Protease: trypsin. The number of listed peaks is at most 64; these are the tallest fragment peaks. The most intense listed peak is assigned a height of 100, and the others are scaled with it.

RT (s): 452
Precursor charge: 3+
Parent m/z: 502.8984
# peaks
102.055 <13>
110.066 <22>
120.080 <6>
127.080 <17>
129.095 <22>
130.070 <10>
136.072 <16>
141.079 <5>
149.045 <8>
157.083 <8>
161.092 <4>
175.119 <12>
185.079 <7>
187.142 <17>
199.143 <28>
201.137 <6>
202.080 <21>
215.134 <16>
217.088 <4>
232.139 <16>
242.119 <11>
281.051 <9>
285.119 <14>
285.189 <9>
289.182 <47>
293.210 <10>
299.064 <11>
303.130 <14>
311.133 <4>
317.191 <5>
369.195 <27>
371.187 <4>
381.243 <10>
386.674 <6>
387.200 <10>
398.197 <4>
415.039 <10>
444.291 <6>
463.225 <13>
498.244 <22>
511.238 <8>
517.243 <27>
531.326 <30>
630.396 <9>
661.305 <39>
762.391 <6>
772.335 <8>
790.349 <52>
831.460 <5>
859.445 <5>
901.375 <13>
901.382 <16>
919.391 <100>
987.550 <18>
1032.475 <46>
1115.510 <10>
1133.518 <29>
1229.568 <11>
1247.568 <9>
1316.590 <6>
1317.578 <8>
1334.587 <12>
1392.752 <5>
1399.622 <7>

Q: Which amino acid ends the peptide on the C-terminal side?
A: Arginine, i.e. R.

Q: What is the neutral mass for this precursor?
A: 1505.673 Da, calculated as (m/z − 1.00728) × 3.

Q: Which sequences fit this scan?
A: ATSNTLEEYEHGR
Reliability: very high

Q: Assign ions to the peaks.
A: imm. E 102.06, y(1) 175.12, SN internal 202.08, y(2) 232.14, TSN-H2O internal 285.12, TSN internal 303.13, y(3) 369.20, y(6)-H2O^2 386.67, y(4) 498.24, y(5) 661.31, y(6)-H2O 772.34, y(6) 790.35, y(7)-H2O 901.38, y(7) 919.39, y(8) 1032.48, y(9)-H2O 1115.51, y(9) 1133.52, y(10)-H2O 1229.57, y(10) 1247.57, y(11)-H2O 1316.59, y(11)-NH3 1317.58, y(11) 1334.59

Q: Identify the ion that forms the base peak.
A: The ion y(7) accounts for m/z 919.391: the last 7 residues (EEYEHGR), charge 1+.

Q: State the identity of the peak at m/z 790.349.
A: The peak at m/z 790.349 is assigned to y(6), which represents the last 6 residues (EYEHGR), charge 1+.

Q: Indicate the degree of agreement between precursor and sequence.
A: theoretical_mz=502.8988; error=-0.8 ppm.

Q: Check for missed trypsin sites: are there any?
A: The peptide contains none.